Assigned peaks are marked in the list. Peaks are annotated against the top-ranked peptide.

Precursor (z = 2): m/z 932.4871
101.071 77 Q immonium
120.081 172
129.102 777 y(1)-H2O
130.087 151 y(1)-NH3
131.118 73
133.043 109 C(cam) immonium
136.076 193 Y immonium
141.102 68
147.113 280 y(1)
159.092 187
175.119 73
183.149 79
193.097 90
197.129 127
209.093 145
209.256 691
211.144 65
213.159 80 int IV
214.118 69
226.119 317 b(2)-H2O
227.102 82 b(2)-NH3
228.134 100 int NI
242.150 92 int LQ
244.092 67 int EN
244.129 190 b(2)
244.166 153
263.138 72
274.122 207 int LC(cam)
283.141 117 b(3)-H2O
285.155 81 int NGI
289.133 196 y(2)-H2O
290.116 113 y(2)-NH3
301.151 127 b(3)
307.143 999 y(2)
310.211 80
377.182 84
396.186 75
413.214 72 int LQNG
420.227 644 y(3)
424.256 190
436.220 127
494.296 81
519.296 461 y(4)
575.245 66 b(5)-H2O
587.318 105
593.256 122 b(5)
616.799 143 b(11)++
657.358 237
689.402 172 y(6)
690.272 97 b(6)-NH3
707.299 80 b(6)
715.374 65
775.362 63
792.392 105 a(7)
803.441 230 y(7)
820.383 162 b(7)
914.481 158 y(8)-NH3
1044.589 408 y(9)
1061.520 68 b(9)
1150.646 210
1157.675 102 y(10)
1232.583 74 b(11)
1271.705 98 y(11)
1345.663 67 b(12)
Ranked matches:
* DKGYENILQNGIVLC(cam)K 99%
Molecular formula: C81H134N22O26S
Error: +1.9 ppm
Bond coverage: 12 of 15
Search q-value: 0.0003

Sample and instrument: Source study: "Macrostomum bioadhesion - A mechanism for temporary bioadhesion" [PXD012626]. The sample material stems from Macrostomum lignano. Sample conditions: strain: DV1. The digest was prepared with trypsin. MS2 spectra: HCD, acquired on Q Exactive.